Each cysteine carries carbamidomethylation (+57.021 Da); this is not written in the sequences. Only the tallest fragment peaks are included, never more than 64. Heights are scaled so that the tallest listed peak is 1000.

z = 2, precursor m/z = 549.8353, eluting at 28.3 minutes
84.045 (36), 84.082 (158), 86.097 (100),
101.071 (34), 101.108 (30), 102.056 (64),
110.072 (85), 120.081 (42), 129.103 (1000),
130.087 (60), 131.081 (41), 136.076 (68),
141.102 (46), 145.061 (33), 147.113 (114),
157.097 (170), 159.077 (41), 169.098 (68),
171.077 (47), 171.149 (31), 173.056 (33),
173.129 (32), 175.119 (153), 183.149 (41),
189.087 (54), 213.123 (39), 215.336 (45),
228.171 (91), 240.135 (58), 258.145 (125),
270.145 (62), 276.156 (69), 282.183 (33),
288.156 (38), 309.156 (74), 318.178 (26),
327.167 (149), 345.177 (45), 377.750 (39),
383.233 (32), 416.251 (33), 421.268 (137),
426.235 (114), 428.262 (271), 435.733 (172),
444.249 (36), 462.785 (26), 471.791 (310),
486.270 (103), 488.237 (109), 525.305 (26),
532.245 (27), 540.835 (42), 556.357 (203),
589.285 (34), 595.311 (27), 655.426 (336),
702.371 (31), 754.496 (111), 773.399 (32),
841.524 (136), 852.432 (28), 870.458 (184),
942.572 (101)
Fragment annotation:
mz,ion
175.119,y1 +R
428.262,y4 +PGV
556.357,y5 +K
655.426,y6 +V
754.496,y7 +V
377.750,y7 2+
841.524,y8 +S
421.268,y8 2+
942.572,y9 +T
471.791,y9 2+
157.097,b2 +GV
258.145,b3 +T
345.177,b4 +S
444.249,b5 +V
462.785,b10 2+
240.135,b3-H2O
327.167,b4-H2O
426.235,b5-H2O
525.305,b6-H2O
129.103,a2
416.251,a5
540.835,precursor-H2O 2+
171.077,internal-TS-H2O
189.087,internal-TS
228.171,internal-VK
270.145,internal-VTS-H2O
288.156,internal-VTS
84.082,imm. K-NH3
101.108,imm. K
Candidate peptides:
  GVTSVVKPGVR	secure, 99%
Formula: C48H87N15O14
Precursor error: +0.3 ppm
Backbone bonds with an ion: 7 of 10
Source protein: Uncharacterized protein (Esi_0125_0028, D7FJ04)
Protein positions: 322-332
Species: Ectocarpus siliculosus
Observed mass: 1097.656 Da
Order taken from the database: G1-V2, P8-V10

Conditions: Sampled organism(s): Ectocarpus siliculosus. The sample: strain: Ec32; material: histones from isolated nuclei; extract: acid-extracted histones, SDS-PAGE gel band, protease digest. The peptides come from proteins digested with trypsin. Instrument: Q Exactive HF-X; fragmentation: HCD.